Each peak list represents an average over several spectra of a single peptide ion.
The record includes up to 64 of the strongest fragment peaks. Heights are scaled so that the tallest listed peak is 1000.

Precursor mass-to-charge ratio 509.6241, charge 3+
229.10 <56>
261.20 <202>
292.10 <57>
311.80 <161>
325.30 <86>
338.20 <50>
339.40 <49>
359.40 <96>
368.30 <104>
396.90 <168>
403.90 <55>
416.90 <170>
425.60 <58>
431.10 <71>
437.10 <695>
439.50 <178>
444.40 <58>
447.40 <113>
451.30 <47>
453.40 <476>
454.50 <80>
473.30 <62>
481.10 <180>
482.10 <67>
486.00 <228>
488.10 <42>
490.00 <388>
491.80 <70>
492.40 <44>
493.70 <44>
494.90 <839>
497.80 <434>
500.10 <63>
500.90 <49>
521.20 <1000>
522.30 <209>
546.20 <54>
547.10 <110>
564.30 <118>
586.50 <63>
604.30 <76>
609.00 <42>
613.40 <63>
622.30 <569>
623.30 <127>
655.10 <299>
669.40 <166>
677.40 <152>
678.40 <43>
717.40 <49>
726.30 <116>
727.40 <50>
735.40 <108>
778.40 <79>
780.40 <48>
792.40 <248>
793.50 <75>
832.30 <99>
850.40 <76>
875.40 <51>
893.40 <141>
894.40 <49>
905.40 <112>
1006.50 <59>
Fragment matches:
521.20  y4
261.20  y4^2
622.30  y5 +T
311.80  y5^2
735.40  y6 +L
368.30  y6^2
850.40  y7 +D
425.60  y7^2
338.20  b3 +SIH
451.30  b4 +I
564.30  b5 +I
677.40  b6 +L
792.40  b7 +D
396.90  b7^2
905.40  b8 +L
453.40  b8^2
1006.50  b9 +T
292.10  y2-H2O
604.30  y5-H2O
359.40  y6-H2O^2
416.90  y7-H2O^2
546.20  b5-H2O
494.90  b9-H2O^2
522.30  y4 13C
623.30  y5 13C
678.40  b6 13C
793.50  b7 13C
Putative peptide: SIHIILDLTPNYK
Reliability: 99%
PTMs: none
Formula: C71H115N17O20
Matched intensity: 55%
Backbone bonds with an ion: 7 of 12

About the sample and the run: Sample from Rattus norvegicus. The data were collected using CID fragmentation. Fragment masses are of low resolution, good to about 0.5 m/z.